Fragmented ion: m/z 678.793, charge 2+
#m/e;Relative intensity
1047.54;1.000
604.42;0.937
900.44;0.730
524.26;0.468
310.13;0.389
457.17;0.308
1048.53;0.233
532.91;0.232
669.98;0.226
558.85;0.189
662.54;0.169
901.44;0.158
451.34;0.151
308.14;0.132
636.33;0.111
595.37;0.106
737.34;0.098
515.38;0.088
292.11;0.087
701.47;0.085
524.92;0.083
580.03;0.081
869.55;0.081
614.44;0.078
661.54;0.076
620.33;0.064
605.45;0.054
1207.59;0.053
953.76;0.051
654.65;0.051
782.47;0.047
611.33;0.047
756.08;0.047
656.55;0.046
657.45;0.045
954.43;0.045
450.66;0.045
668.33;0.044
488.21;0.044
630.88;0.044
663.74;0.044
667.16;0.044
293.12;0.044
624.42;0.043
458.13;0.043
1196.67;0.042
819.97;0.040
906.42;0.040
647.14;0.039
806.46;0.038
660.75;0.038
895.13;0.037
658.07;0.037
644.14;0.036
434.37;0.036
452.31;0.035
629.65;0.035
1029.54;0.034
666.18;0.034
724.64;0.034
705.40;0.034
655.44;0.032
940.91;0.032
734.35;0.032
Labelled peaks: 292.11 -> y2-H2O, 310.13 -> y2, 434.37 -> b1, 457.17 -> y3, 458.13 -> y3 13C, 620.33 -> y4, 636.33 -> b3, 669.98 -> precursor-H2O 2+, 737.34 -> b4, 900.44 -> b5, 901.44 -> b5 13C, 1029.54 -> b6-H2O, 1047.54 -> b6, 1048.53 -> b6 13C, 1207.59 -> b7
Peptide: (tmtpro)-ESDTYFC(cam)M - 99%
Molecular formula: C52[13C]7H86N10[15N]2O20S2
Theoretical neutral mass: 1355.5698 Da
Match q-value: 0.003
Taxon: Rattus norvegicus
Observed mass: 1355.571 Da

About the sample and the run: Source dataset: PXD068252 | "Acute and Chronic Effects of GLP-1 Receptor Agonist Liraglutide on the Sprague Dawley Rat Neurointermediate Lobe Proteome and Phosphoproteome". The biological material was derived from Rattus norvegicus. The sample: material: neurointermediate lobe of pituitary; strain: Sprague Dawley; fraction: 12. Digest: trypsin. MS2 spectra: CID, acquired on Orbitrap Fusion Lumos. Fragment masses are of low resolution, good to about 0.5 m/z.